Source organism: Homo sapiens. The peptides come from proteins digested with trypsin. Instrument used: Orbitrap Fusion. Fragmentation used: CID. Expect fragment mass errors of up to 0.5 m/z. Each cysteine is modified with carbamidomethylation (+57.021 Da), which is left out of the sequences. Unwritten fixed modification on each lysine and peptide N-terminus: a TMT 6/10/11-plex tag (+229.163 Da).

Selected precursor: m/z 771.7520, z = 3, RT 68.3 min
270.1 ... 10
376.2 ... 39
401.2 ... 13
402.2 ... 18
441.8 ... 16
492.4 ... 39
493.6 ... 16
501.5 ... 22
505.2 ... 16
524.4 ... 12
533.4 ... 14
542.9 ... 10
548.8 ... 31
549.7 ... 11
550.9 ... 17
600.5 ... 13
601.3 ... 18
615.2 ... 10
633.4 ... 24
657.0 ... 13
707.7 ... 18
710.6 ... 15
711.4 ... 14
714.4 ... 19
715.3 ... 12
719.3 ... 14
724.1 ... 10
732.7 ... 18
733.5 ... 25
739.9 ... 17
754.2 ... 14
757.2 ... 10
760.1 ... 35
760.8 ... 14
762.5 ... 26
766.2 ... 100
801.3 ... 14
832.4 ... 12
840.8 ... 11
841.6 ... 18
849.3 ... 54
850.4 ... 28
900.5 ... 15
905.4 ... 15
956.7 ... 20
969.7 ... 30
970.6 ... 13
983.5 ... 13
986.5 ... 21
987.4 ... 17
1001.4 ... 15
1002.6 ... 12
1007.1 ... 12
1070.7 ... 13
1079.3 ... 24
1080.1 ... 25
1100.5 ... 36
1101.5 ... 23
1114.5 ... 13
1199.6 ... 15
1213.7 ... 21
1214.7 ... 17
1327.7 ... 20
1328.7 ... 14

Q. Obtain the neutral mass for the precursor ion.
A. That works out to 2312.234 Da: (m/z − 1.00728) × 3.

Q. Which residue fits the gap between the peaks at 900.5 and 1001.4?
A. The step is 100.9; threonine (T) has residue mass 101.0 and matches it.

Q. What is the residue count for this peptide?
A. 17 residues long.

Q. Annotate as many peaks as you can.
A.
376.2	y1
505.2	y2
633.4	y3
762.5	y4
849.3	y5
986.5	y6
1100.5	y7
550.9	y7++
1199.6	y8
600.5	y8++
657.0	y9++
707.7	y10++
757.2	y11++
956.7	y15++
402.2	b2
601.3	b4
714.4	b5
801.3	b6
900.5	b7
1001.4	b8
501.5	b8++
1114.5	b9
1213.7	b10
1327.7	b11
905.4	b15++
969.7	b16++
983.5	b8-H2O
492.4	b8-H2O++
548.8	b9-H2O++
850.4	y5 isotope
1101.5	y7 isotope
1214.7	b10 isotope
1328.7	b11 isotope

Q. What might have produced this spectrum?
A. GDAQISVTLVNHSEQEK
Posterior probability: 99%

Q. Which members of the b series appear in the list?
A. b2, b4, b5, b6, b7, b8, b9, b10, b11, b15 and b16.